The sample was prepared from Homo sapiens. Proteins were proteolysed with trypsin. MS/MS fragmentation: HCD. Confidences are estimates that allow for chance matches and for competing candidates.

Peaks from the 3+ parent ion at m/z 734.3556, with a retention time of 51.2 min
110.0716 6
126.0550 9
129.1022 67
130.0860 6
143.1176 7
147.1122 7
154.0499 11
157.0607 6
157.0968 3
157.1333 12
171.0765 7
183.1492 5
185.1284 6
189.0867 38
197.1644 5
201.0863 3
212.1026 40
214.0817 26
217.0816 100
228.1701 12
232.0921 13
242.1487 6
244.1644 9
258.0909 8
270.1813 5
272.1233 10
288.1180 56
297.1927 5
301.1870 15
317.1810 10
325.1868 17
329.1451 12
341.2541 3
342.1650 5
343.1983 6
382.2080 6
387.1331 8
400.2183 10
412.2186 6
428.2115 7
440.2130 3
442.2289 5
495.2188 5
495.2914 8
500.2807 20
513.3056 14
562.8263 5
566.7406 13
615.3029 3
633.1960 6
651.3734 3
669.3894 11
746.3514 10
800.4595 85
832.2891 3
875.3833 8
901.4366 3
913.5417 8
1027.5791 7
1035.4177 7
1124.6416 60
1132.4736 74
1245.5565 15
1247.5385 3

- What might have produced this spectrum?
  1) SEALGVGDVKLPC(cam)EMDAQGPK (confidence 99%)

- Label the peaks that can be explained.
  [(217.0816, "b2+"), (1132.4736, "y10+"), (129.1022, "y1-H2O+"), (288.1180, "b3+"), (189.0867, "a2+"), (500.2807, "y5+"), (1245.5565, "y11+"), (301.1870, "y3+"), (566.7406, "y10++"), (157.1333, "AL-CO internal"), (228.1701, "VK internal"), (329.1451, "GVGD internal"), (400.2183, "GDVK internal"), (272.1233, "VGD internal"), (746.3514, "y7+"), (244.1644, "y2+"), (875.3833, "y8+"), (258.0909, "PC(cam) internal"), (387.1331, "PC(cam)E internal"), (1035.4177, "y9+"), (147.1122, "y1+"), (130.0860, "y1-NH3+"), (412.2186, "y4-NH3+"), (242.1487, "ALG internal"), (185.1284, "AL internal"), (633.1960, "PC(cam)EMD internal"), (343.1983, "DVK internal"), (270.1813, "LGV internal"), (615.3029, "y6+"), (440.2130, "b5-H2O+"), (157.0968, "GV internal"), (201.0863, "EA internal"), (341.2541, "VKL internal")]

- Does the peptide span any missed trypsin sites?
  1, after K10.

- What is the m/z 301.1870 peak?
  You are looking at y3+ at m/z 301.1870, which corresponds to the last 3 residues (GPK), charge 1+.

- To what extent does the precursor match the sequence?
  The calculated m/z is 734.3574, so the error is -2.5 ppm.

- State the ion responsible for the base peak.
  m/z 217.0816 represents b2+, namely the first 2 residues (SE), charge 1+.